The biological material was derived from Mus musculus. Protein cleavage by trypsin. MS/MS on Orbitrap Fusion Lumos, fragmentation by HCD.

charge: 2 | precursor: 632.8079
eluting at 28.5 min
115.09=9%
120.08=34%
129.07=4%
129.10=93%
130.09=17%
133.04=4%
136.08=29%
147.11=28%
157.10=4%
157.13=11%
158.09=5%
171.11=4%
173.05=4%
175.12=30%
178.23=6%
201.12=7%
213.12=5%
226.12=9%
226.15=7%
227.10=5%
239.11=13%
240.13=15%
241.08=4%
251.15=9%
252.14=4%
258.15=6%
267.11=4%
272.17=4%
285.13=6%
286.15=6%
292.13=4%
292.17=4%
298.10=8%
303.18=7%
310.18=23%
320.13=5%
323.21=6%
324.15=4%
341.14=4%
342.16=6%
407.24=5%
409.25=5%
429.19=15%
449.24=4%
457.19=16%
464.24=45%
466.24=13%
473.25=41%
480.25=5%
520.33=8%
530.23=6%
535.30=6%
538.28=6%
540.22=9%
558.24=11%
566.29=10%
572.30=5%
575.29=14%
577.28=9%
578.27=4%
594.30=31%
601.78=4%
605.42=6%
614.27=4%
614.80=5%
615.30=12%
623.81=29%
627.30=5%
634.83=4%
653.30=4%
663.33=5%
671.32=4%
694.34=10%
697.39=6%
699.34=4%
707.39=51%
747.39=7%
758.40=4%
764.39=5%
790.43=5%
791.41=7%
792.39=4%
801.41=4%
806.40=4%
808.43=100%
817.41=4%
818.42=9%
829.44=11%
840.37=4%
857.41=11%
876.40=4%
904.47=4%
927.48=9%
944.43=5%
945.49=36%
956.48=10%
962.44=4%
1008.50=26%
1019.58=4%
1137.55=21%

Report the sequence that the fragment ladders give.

Since the precursor at m/z 632.8079 has charge 2+, its neutral mass is 1263.601 Da.

The y-ion series, read from the C-terminus, with a start of 19.018 (water plus a proton):
y1 175.12: +156.10 = R
y2 303.18: +128.06 = Q
y3 466.24: +163.06 = Y
y4 594.30: +128.06 = Q
y5 707.39: +113.09 = L/I
y6 808.43: +101.04 = T
y7 945.49: +137.06 = H
The last y ion falls 319.12 short of MH+, which corresponds to residues not identified by this step

b series, read from the N-terminus, beginning at a proton (1.007):
b2 173.05: +172.04 = possibly D + G
b3 320.13: +147.08 = F
b4 457.19: +137.06 = H
b5 558.24: +101.05 = T
b6 671.32: +113.08 = L/I
b8 962.44: +291.12 = possibly Q + Y
The gap from the last b ion to the whole peptide (MH+, less water) is 284.16, which corresponds to possibly Q + R

What the steps support is (172.04 Da)FHTLQYQR; they leave the rest open. Mass does not tell L from I, so L stands for either.

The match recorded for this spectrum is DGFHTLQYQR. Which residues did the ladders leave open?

172.04 Da is DG, whose residues add up to 172.048.
Total: 1263.600 Da calculated, 1263.601 Da from the precursor.

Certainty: high
Annotated peaks: 175.12 y1, 303.18 y2, 466.24 y3, 594.30 y4, 707.39 y5, 808.43 y6, 945.49 y7, 473.25 y7++, 575.29 y9++, 173.05 b2, 320.13 b3, 457.19 b4, 558.24 b5, 671.32 b6, 962.44 b8, 158.09 y1-NH3, 286.15 y2-NH3, 577.28 y4-NH3, 790.43 y6-H2O, 791.41 y6-NH3, 927.48 y7-H2O, 464.24 y7-H2O++, 566.29 y9-H2O++, 540.22 b5-H2O, 653.30 b6-H2O, 944.43 b8-H2O, 292.13 a3, 429.19 a4, 623.81 precursor-H2O++, 239.11 int(HT), 285.13 int(FH), 342.16 int(GFH), 120.08 F immonium, 136.08 Y immonium
Probably co-isolated: KESYSVYVYK (2+, m/z 633.33): 147.11 y1, 258.15 b2, 310.18 y2, 409.25 y3, 572.30 y4, 857.41 b7, 956.48 b8, 1008.50 y8, 1137.55 y9